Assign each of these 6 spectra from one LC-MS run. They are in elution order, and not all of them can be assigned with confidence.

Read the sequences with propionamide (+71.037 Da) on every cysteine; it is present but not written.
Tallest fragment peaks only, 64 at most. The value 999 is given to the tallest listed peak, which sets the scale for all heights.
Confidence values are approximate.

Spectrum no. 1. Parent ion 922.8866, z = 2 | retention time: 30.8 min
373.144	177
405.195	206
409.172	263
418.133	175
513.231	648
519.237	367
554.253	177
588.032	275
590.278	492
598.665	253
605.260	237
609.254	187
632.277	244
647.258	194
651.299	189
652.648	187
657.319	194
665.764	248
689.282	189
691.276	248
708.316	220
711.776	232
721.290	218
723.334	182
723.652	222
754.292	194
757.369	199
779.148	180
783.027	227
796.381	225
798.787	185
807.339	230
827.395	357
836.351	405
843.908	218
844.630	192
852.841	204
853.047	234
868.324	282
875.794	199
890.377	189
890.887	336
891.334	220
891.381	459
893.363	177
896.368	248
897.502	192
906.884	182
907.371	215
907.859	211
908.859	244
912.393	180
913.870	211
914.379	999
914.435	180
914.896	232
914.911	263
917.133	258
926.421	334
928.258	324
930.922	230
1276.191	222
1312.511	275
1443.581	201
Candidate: no reliable match

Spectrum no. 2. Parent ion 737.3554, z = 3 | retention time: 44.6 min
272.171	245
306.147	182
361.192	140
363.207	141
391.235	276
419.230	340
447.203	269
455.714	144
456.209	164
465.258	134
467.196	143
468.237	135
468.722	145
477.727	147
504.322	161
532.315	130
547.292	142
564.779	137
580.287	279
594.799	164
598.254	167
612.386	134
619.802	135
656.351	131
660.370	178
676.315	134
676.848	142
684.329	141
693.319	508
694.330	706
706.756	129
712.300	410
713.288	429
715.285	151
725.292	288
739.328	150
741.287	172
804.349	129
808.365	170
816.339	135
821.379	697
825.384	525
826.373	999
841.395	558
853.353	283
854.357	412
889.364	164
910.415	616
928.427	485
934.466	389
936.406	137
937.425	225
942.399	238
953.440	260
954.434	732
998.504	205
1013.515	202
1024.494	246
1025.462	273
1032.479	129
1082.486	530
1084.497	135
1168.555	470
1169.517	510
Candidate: NLHQSNFSLSGAQIDDN[-17.0265]NPR
Conf.: 35%
Could also be: NLHQSNFSLSGAQIDDNN[-17.0265]PR (35%)
Localization is not certain.
Fragment ions (top candidate):
ion	m/z
y_7	826.373
y_8	954.434
b_6	694.330
b_8-H2O	910.415
b_7	841.395
y_10	1082.486
y_11	1169.517
b_8	928.427
b_11-NH3	1168.555
y_6	713.288
b_5	580.287
y_9	1025.462
b_9-NH3	1024.494
y_2	272.171
y_7-H2O	808.365
y_5	598.254
b_8-NH3++	456.209
y_8++	477.727
b_8-H2O++	455.714
b_13-NH3++	684.329
y_8-H2O	936.406
b_10++	564.779
b_12-H2O++	619.802
b_6-H2O	676.315

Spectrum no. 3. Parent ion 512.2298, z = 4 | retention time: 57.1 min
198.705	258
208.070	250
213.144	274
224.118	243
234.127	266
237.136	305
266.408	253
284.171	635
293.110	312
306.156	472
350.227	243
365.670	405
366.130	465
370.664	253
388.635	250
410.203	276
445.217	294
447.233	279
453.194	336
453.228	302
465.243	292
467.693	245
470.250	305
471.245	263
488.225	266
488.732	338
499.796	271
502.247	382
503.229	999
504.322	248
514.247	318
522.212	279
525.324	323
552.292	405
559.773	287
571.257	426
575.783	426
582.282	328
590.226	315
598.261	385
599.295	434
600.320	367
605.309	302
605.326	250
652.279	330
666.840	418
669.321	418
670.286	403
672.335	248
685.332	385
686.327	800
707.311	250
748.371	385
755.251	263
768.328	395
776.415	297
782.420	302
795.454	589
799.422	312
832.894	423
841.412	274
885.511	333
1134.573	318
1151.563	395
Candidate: SCCDYS[-18.0106]LHVDISEWHK
Conf.: 75%
Could also be: SCCDYSLHVD[-18.0106]ISEWHK (10%)
Localization is not certain.
Protein: Dihydropyrimidinase-related protein 2 (DPYSL2, Q16555)
Fragment ions (top candidate):
ion	m/z
y_5	686.327
y_2	284.171
y_4	599.295
y_9++	575.783
y_11++	666.840
y_12++	748.371
y_3	470.250
y_3-NH3	453.228

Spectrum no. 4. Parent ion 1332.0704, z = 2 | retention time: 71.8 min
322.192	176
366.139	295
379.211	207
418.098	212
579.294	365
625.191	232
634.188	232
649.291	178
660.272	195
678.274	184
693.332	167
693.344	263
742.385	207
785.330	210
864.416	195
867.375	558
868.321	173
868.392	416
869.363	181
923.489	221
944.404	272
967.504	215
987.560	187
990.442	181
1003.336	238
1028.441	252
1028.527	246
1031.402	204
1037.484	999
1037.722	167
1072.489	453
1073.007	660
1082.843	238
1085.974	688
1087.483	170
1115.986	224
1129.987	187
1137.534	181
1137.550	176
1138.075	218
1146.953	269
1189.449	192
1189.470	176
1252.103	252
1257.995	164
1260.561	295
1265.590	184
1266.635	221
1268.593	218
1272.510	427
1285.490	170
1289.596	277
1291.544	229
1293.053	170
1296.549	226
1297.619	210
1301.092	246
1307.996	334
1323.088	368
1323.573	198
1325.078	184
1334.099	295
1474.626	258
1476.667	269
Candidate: ESFEGQM[+15.9949]TEDN[+0.9840]IEVGICNEAGFR
Conf.: 55%
Could also be: ESFEGQM[+15.9949]TEDNIEVGICNEAGFR isolated at M+1 (15%)
Either deamidation, or the instrument picked a heavier isotope.
Fragment ions (top candidate):
ion	m/z
y_9	1037.484
y_19++	1085.974
y_7	867.375
y_5	579.294
y_13-NH3	1476.667
y_3	379.211
prec-NH3++	1323.573
b_6-H2O	660.272
b_6	678.274
y_11	1265.590
y_2	322.192
y_6	693.332

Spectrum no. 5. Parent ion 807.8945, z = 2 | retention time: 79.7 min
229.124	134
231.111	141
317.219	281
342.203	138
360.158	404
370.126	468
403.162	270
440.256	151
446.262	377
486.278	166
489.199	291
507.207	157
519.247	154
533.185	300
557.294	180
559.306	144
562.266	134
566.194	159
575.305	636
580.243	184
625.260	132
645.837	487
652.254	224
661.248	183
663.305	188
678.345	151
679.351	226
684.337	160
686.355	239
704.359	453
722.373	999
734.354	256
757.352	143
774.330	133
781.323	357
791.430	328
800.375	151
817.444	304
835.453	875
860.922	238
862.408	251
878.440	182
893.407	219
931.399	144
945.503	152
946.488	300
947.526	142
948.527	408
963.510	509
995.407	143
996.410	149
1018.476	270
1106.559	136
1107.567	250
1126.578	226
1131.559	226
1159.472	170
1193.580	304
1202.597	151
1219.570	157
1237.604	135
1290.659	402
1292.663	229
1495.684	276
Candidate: FTEE[-18.0106]YQLFEELGK
Conf.: 65%
Could also be: FT[-18.0106]EEYQLFEELGK (20%); FTE[-18.0106]EYQLFEELGK (5%)
Localization is not certain.
Protein: Calcium/calmodulin-dependent protein kinase type II subunit alpha (CAMK2A, Q9UQM7)
Fragment ions (top candidate):
ion	m/z
y_6	722.373
y_7	835.453
y_5	575.305
y_8	963.510
y_6-H2O	704.359
b_3-H2O	360.158
y_4	446.262
y_7-H2O	817.444
y_8-NH3	946.488
b_4	489.199
y_3	317.219
E[-18.0106]YQ internal	403.162
y_12++	734.354
y_9	1126.578
b_5	652.254
b_7	893.407
y_5-H2O	557.294
LFEE internal	519.247
y_8-H2O	945.503
b_2-H2O	231.111
y_10	1237.604

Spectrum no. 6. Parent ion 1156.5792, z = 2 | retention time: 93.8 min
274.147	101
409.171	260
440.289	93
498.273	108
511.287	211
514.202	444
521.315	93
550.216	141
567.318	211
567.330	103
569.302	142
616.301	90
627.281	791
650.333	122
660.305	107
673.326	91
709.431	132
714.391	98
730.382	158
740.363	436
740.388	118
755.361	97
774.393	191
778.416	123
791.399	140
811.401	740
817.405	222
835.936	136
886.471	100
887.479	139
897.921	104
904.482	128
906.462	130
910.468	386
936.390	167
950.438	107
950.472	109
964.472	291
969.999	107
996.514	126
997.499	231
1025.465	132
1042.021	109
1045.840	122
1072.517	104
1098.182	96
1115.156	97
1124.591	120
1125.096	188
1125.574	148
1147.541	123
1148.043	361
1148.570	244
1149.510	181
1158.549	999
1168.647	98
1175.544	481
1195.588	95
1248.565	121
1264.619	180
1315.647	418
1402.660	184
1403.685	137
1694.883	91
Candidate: EN[-17.0265]CLILAVSPANSDLANSDALK
Conf.: 20%
Could also be: N[-17.0265]ECLILAVSPANSDLANSDALK (5%)
The order of two neighbouring residues is in doubt.
Fragment ions (top candidate):
ion	m/z
b_5	627.281
b_7	811.401
b_4	514.202
b_6	740.363
y_13	1315.647
b_8	910.468
b_11-NH3	1148.570
b_9	997.499

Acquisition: Sample source (organism): Homo sapiens. Sample conditions: material: cerebral cortex; clinical group: chronic traumatic encephalopathy; extract: sarkosyl-insoluble fraction. The peptides come from proteins digested with trypsin. Spectra were acquired on timsTOF Pro.